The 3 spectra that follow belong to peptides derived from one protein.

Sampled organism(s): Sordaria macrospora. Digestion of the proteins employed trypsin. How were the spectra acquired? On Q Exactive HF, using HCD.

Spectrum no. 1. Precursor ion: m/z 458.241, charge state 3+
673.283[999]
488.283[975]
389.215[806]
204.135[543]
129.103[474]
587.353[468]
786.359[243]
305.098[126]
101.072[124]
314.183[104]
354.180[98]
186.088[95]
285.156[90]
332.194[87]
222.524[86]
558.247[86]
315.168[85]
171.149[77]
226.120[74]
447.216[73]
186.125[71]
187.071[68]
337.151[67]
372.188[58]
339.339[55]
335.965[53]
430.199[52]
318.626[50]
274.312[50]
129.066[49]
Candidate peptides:
#1 KDGEQDLVVGQGK, confident, 99%
Interpreted peaks: 204.14 y2 +GK, 332.19 y3 +Q, 389.22 y4 +G, 488.28 y5 +V, 587.35 y6 +V, 430.20 b4, 558.25 b5 +Q, 673.28 b6 +D, 786.36 b7 +L, 129.10 y1-H2O, 186.13 y2-H2O, 314.18 y3-H2O, 315.17 y3-NH3, 372.19 y4-NH3, 226.12 b2-H2O, 186.09 internal GQ, 187.07 internal GE, 285.16 internal VGQ, 101.07 immonium Q

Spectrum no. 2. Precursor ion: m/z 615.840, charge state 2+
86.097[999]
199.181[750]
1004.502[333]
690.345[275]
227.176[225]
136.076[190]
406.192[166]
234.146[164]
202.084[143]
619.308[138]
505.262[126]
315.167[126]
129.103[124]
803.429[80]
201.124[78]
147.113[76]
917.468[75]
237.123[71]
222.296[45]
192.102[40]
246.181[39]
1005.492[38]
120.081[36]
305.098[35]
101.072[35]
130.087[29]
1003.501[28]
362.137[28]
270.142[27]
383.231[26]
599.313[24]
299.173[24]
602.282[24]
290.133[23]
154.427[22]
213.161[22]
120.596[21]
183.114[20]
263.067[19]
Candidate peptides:
#1 LISNLANVGDSK, confident, 99%
Interpreted peaks: 147.11 y1 +K, 234.15 y2 +S, 406.19 y4 +GD, 505.26 y5 +V, 619.31 y6 +N, 690.35 y7 +A, 803.43 y8 +L, 917.47 y9 +N, 1004.50 y10 +S, 227.18 b2 +LI, 129.10 y1-H2O, 130.09 y1-NH3, 602.28 y6-NH3, 199.18 a2, 183.11 internal IS-H2O, 201.12 internal IS, 202.08 internal SN, 299.17 internal NLA, 315.17 internal ISN, 86.10 immonium L/I

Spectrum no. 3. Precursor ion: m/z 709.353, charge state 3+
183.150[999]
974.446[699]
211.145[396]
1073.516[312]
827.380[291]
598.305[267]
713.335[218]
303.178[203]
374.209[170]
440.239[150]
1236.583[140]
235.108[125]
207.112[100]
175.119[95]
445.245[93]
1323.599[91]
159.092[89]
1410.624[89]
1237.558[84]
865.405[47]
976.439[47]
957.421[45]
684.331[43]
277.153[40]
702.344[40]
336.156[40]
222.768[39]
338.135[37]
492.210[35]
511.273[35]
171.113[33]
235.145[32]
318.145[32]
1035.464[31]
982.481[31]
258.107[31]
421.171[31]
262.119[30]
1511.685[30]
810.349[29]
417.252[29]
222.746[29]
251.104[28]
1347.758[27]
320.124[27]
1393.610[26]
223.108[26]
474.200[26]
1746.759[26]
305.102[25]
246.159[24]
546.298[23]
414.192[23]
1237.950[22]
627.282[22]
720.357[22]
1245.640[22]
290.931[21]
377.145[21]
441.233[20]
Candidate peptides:
#1 AVPIYATSSYVFNDSAHGAR, confident, 99%
Interpreted peaks: 175.12 y1 +R, 246.16 y2 +A, 303.18 y3 +G, 440.24 y4 +H, 511.27 y5 +A, 598.31 y6 +S, 713.34 y7 +D, 827.38 y8 +N, 414.19 y8(2+), 974.45 y9 +F, 1073.52 y10 +V, 1236.58 y11 +Y, 1323.60 y12 +S, 1410.62 y13 +S, 1511.69 y14 +T, 171.11 b2 +AV, 810.35 y8-NH3, 957.42 y9-NH3, 1393.61 y13-NH3, 183.15 internal PI-CO, 207.11 internal YA-CO, 211.15 internal PI, 223.11 internal SY-CO, 235.11 internal YA, 251.10 internal SY, 262.12 internal FN, 277.15 internal IY, 318.15 internal YAT-H2O, 320.12 internal SSY-H2O, 336.16 internal YAT, 338.14 internal SSY, 374.21 internal PIY, 377.15 internal FND, 445.25 internal PIYA

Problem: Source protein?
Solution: O-acetylhomoserine aminocarboxypropyltransferase (SMACR_02379, A0A8S8ZSU4).

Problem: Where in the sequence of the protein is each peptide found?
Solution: AVPIYATSSYVFNDSAHGAR (24-43), LISNLANVGDSK (363-374), KDGEQDLVVGQGK (433-445).

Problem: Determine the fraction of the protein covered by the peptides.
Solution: The covered part amounts to 45 of 454 residues (10%).